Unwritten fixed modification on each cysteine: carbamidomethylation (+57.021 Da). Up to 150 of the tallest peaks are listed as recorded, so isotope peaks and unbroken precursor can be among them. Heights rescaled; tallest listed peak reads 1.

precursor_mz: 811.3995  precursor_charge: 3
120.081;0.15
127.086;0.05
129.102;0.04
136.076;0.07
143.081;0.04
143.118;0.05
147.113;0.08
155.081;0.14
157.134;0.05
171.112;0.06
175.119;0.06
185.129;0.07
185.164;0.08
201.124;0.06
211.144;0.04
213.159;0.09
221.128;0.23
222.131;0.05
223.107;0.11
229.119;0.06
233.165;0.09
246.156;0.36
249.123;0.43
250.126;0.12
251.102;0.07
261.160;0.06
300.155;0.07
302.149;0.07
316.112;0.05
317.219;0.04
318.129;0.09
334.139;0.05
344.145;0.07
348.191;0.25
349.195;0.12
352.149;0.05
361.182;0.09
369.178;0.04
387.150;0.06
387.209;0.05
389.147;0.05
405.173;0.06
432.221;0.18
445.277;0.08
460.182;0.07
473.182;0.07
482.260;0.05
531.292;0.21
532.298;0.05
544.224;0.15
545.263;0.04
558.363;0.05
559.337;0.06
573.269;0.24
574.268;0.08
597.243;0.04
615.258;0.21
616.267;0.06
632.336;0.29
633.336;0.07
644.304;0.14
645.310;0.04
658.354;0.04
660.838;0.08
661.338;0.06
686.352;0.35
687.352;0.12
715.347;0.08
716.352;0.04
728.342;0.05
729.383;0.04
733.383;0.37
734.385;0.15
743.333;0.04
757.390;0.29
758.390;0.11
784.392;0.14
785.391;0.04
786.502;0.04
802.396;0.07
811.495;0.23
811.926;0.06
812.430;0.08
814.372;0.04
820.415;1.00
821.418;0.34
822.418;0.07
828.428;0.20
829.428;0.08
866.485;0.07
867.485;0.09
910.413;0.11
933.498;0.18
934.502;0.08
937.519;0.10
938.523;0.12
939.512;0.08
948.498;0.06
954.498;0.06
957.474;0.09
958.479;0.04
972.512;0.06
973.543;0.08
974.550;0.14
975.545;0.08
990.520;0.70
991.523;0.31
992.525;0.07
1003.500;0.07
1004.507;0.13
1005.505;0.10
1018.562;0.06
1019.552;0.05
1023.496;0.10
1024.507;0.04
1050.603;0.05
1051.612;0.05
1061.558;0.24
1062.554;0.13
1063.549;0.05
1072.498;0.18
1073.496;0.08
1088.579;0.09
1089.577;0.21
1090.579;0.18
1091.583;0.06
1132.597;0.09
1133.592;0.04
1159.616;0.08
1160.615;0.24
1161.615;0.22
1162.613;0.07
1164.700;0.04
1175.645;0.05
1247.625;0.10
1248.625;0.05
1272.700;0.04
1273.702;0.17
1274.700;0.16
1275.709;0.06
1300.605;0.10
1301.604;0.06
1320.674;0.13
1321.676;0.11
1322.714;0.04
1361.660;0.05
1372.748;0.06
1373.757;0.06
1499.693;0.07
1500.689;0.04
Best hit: LADCLLAAEDLDAAGLSTTVADAR 99%
Calculated mass: 2431.1901 Da; Intensity explained: 49%; Cleavages seen: 22 of 23; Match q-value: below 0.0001
What each peak is:
- int. AA, 143.08
- int. GL-28, 143.12
- a2, 157.13
- int. GL, 171.11
- y1, 175.12
- b2, 185.13
- int. LS, 201.12
- int. DL, 229.12
- y2, 246.16
- b3, 300.16
- int. AED, 316.11
- int. DLD, 344.15
- y3, 361.18
- int. AAED, 387.15
- int. CLL, 387.21
- int. DCL, 389.15
- y4, 432.22
- b4, 460.18
- y5, 531.29
- y5 13C, 532.30
- b5, 573.27
- b5 13C, 574.27
- y6, 632.34
- y6 13C, 633.34
- a6, 658.35
- b6, 686.35
- b6 13C, 687.35
- y7, 733.38
- y7 13C, 734.39
- b7, 757.39
- b7 13C, 758.39
- y8, 820.42
- y8 13C, 821.42
- y8 13C2, 822.42
- b8, 828.43
- b8 13C, 829.43
- y9, 933.50
- y9 13C, 934.50
- b9, 957.47
- b9 13C, 958.48
- y10-18, 972.51
- y10, 990.52
- y10 13C, 991.52
- y10 13C2, 992.53
- y11, 1061.56
- y11 13C, 1062.55
- y11 13C2, 1063.55
- b10, 1072.50
- b10 13C, 1073.50
- y12, 1132.60
- y12 13C, 1133.59
- y13, 1247.63
- y13 13C, 1248.63
- b12, 1300.61
- b12 13C, 1301.60
- b15, 1499.69
- b15 13C, 1500.69
Further peaks fit a co-eluting peptide: TFVLADGMQVLGAGLK/2 at m/z 810.44, with y1 147.11, b2 249.12, y3 317.22, b3 348.19, y5 445.28, y6 558.36, y10 973.54, y11 1088.58, y12 1159.62, y13 1272.70

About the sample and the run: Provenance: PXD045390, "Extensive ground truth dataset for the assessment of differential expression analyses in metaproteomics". The peptides come from proteins digested with trypsin. Acquisition details: instrument Orbitrap Exploris 480, fragmentation HCD.